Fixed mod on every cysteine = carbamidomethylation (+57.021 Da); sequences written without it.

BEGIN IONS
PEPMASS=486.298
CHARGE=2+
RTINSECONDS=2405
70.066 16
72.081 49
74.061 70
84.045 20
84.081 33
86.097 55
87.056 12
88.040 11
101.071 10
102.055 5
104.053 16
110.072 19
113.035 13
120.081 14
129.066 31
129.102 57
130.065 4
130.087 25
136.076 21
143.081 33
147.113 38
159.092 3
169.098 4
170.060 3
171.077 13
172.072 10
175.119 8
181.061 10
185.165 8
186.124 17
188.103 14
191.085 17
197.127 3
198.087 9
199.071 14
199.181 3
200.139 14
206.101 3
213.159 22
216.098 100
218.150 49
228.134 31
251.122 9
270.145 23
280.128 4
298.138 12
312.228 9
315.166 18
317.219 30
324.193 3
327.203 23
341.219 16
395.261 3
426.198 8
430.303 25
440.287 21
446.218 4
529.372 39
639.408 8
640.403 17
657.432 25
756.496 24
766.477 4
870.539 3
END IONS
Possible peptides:
* TNVQVLVAK (confidence 99%)
PTMs: none
Measured neutral mass: 970.581 Da
Residues the ladder does not order: none
Matched peaks: 72.081 immonium V | 74.061 a1 | 84.045 immonium Q-NH3 | 84.081 immonium K-NH3 | 86.097 immonium L/I | 87.056 immonium N | 101.071 immonium Q | 129.102 y1-H2O | 130.087 y1-NH3 | 147.113 y1 | 185.165 internal VL-CO | 188.103 a2 | 198.087 b2-H2O | 199.071 b2-NH3 | 200.139 y2-H2O | 213.159 internal VL | 216.098 b2 | 218.150 y2 | 228.134 internal VQ | 298.138 b3-NH3 | 312.228 internal VLV | 315.166 b3 | 317.219 y3 | 327.203 internal VQV | 341.219 internal QVL | 426.198 b4-NH3 | 430.303 y4 | 440.287 internal VQVL | 529.372 y5 | 640.403 y6-NH3 | 657.432 y6 | 756.496 y7 | 870.539 y8

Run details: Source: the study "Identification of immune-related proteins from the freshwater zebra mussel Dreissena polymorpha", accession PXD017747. The sample material stems from Dreissena polymorpha. The sample was digested using trypsin. Instrument used: Q Exactive HF.